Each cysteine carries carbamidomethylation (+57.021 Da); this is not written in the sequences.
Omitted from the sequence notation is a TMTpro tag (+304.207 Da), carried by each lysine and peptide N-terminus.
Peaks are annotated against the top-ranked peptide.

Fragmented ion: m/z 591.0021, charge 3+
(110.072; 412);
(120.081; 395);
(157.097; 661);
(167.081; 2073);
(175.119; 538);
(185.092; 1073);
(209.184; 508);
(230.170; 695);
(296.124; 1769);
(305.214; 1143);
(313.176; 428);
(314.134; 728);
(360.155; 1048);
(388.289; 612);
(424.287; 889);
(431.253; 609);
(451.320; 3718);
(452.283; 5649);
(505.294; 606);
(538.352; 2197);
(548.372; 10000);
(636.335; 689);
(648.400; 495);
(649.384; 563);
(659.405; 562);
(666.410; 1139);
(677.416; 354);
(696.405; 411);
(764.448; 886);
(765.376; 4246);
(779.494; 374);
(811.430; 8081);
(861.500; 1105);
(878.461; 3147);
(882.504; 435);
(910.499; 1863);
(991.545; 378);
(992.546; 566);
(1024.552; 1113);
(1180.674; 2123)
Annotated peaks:
451.320  y1
548.372  y2
677.416  y3
764.448  y4
861.500  y5
431.253  y5^2
452.283  b1
696.405  b3
811.430  b4
910.499  b5
659.405  y3-H2O
424.287  a1
882.504  a5
157.097  int PS-CO
167.081  int PS-H2O
185.092  int PS
296.124  int PSE-H2O
314.134  int PSE
360.155  int PFD
120.081  imm. F
305.214  intact tag
Peptide: FPFDVPSEPK
ID confidence: firm
Mods: only the fixed ones; Chemical formula: C72[13C]14H129N13[15N]4O22; Precursor mass error: -0.3 ppm; Matched intensity: 68%; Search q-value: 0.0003; Source protein: Titin (TTN, A0A9F5I8Y1); Residues: 18380-18389; Species: Python bivittatus; Measured neutral mass: 1769.984 Da

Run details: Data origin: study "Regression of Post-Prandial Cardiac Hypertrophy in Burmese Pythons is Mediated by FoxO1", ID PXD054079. The sample was sourced from Python bivittatus. Conditions of this sample: material: heart ventricle tissue; mixed: pooled feeding timepoints (TMT multiplex). For digestion, trypsin was used. What were the spectra measured on? Q Exactive HF-X. These are deconvoluted peaks, so an ion of higher charge, the precursor included, can appear at its 1+ m/z.